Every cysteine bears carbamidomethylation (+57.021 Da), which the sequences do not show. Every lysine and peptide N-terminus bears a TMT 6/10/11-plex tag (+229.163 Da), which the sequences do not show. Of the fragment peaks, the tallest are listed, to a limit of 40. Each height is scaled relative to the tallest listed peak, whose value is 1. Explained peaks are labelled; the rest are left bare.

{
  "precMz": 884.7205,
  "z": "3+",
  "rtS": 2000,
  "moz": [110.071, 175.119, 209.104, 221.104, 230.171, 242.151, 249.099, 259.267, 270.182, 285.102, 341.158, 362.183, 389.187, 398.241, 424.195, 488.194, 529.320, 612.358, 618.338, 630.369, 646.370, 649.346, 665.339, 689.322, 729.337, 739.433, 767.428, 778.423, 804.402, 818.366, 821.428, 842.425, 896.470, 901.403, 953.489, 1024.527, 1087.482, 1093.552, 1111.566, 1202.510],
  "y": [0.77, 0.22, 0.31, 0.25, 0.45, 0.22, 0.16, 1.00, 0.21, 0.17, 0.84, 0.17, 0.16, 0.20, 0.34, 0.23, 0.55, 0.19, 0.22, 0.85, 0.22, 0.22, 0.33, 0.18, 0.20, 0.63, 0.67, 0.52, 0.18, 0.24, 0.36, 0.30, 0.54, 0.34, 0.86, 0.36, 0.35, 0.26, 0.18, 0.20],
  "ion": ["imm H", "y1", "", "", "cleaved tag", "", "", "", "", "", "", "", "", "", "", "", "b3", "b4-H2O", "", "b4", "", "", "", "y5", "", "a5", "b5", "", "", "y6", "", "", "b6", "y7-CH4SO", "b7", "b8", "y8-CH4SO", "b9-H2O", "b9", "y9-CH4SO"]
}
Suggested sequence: IGETHEGASQM[+15.9949]DWM[+15.9949]EQEQER (firm, 98%)
Molecular formula: C105[13C]4H167N30[15N]O42S2
Cleavages seen: 10 of 19
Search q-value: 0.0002
Neutral mass: 2651.140 Da
Order not fixed by the main ion series: I1-E3, Q10-M14, Q16-E19

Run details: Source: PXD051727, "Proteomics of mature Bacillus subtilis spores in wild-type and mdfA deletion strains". Sample organism: Bacillus subtilis PY79. Proteins were proteolysed with trypsin. The mass spectrometer used for acquisition was Orbitrap Fusion.